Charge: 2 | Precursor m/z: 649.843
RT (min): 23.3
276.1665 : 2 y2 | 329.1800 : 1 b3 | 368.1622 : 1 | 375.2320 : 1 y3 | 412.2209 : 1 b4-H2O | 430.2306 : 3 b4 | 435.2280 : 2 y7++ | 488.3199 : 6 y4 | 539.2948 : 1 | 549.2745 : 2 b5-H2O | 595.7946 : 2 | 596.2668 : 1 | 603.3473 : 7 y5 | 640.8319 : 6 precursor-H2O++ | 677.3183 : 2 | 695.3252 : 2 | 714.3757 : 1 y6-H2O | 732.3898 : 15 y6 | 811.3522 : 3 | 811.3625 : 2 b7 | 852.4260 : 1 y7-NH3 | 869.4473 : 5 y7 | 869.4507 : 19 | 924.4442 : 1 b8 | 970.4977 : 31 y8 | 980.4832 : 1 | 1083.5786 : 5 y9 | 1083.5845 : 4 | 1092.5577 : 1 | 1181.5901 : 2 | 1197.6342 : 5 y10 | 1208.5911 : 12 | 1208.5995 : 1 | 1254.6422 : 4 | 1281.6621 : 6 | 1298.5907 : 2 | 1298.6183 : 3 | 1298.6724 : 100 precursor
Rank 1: TNITHEDIVTR 0.99
Modifications: none
Elemental formula: C54H91N17O20
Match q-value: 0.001
Source protein: NifU family protein (D1631_07335, A0A3M7TFJ0)
Protein positions: 3-13
Order not shown by the fragments: T10-R11

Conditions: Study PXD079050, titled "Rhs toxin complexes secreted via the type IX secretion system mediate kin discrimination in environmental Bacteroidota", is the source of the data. The sample under study is from Chryseobacterium nematophagum. Conditions of this sample: material: culture supernatant (secreted proteins); time: overnight culture; extract: TCA precipitation. The proteins underwent trypsin digestion. Mass spectrometer used: timsTOF HT.